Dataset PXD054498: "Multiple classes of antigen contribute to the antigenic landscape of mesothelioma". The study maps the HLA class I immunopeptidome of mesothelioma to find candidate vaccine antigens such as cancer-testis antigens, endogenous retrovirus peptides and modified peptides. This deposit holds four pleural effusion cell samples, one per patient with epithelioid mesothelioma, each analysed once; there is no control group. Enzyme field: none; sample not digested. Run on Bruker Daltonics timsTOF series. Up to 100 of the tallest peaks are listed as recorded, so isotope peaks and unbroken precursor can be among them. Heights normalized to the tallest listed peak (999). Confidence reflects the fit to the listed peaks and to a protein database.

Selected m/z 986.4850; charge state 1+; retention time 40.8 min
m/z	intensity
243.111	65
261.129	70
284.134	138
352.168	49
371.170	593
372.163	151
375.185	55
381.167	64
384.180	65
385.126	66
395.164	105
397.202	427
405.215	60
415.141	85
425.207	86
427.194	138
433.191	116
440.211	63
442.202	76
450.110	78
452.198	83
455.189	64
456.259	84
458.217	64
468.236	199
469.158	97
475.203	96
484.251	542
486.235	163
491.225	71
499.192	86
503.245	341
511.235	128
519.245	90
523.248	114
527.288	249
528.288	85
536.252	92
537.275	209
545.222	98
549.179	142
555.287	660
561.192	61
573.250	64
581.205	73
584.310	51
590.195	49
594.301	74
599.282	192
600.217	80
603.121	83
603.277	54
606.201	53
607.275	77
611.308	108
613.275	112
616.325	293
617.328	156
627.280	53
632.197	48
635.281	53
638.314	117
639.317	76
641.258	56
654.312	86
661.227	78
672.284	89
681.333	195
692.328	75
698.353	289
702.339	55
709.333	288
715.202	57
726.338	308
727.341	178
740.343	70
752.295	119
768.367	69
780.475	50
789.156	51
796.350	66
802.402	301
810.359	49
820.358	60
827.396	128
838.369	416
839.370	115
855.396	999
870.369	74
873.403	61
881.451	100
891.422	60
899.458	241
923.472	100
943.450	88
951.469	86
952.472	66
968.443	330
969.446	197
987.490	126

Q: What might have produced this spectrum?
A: SPWLAGNEL
Posterior probability: 0.99

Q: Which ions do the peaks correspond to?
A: 243.111 (internal-AGN); 284.134 (internal-PW); 371.170 (b3); 375.185 (y3); 456.259 (a4); 484.251 (b4); 503.245 (y5); 527.288 (a5); 528.288 (a5+i); 537.275 (b5-H2O); 555.287 (b5); 594.301 (b6-H2O); 616.325 (y6); 617.328 (y6+i); 639.317 (internal-PWLAGN); 709.333 (b7-NH3); 802.402 (y7); 827.396 (a8); 838.369 (b8-NH3); 839.370 (b8-NH3+i); 855.396 (b8); 881.451 (y8-H2O); 899.458 (y8)

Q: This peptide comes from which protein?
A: Aminoacyl tRNA synthase complex-interacting multifunctional protein 2 (AIMP2, Q13155), residues 266 to 274.

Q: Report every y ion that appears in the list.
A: y3, y5, y6, y7 and y8.

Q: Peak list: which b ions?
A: b3, b4, b5 and b8.